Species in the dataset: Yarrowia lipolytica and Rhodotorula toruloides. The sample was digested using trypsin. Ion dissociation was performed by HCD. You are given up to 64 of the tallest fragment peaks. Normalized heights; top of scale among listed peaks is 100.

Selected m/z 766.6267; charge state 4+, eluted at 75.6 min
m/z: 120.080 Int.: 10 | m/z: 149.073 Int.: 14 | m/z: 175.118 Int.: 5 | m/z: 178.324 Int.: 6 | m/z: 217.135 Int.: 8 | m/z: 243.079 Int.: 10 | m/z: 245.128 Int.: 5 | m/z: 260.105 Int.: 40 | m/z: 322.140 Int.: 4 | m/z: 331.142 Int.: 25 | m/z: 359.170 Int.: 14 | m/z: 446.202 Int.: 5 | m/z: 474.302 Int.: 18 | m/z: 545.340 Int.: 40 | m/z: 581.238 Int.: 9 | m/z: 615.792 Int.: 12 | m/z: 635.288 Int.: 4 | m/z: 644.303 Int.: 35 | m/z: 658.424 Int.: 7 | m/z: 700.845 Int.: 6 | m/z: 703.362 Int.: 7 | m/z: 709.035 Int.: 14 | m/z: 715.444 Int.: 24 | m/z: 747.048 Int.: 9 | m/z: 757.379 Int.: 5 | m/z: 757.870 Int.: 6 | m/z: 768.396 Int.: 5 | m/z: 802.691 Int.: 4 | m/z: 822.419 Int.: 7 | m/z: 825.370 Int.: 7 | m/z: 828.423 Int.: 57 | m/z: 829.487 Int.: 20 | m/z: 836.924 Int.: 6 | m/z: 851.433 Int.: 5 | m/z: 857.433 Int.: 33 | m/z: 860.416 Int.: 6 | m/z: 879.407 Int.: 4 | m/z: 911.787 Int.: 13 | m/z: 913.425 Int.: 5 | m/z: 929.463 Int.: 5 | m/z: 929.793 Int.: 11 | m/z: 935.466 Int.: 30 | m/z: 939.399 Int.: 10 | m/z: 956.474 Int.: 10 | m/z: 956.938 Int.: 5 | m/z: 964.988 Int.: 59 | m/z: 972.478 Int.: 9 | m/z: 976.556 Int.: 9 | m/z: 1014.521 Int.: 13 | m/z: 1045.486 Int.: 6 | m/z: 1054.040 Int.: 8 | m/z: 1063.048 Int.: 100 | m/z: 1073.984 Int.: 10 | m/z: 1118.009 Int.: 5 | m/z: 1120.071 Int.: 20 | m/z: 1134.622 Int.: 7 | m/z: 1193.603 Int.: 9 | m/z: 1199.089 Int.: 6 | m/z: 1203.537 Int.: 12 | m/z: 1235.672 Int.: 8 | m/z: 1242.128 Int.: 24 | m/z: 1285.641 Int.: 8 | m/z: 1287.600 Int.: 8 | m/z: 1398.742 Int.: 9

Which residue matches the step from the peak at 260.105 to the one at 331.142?
The two peaks differ by 71.037; this matches alanine (A), residue mass 71.037.

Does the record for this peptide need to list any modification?
No.

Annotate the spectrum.
175.118 is y(1)+ +R; 474.302 is y(4)+ +SIV; 545.340 is y(5)+ +A; 658.424 is y(6)+ +L; 715.444 is y(7)+ +G; 829.487 is y(8)+ +N; 976.556 is y(9)+ +F; 1134.622 is y(11)+ +SA; 1235.672 is y(12)+ +T; 1398.742 is y(13)+ +Y; 768.396 is y(14)++ +H; 836.924 is y(15)++ +H; 964.988 is y(18)++ +GAQ; 1014.521 is y(19)++ +V; 1063.048 is y(20)++ +P; 709.035 is y(20)+++; 1120.071 is y(21)++ +N; 747.048 is y(21)+++; 1193.603 is y(22)++ +F; 1242.128 is y(23)++ +P; 828.423 is y(23)+++; 1285.641 is y(24)++ +S; 857.433 is y(24)+++; 911.787 is y(25)+++ +Y; 935.466 is y(26)+++ +A; 260.105 is b(2)+ +MQ; 331.142 is b(3)+ +A; 581.238 is b(5)+ +YS; 939.399 is b(8)+ +PFN; 1118.009 is b(20)++; 1203.537 is b(22)++ +NG; 802.691 is b(22)+++; 956.474 is y(18)-NH3++; 1054.040 is y(20)-H2O++; 243.079 is b(2)-NH3+; 217.135 is internal-PF-CO; 245.128 is internal-PF; 322.140 is internal-AYS; 359.170 is internal-PFN; 446.202 is internal-SPFN; 120.080 is imm. F

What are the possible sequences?
1) MQAYSPFNPVGAQHHYTSAFNGLASIVR 0.99

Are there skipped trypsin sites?
None were missed.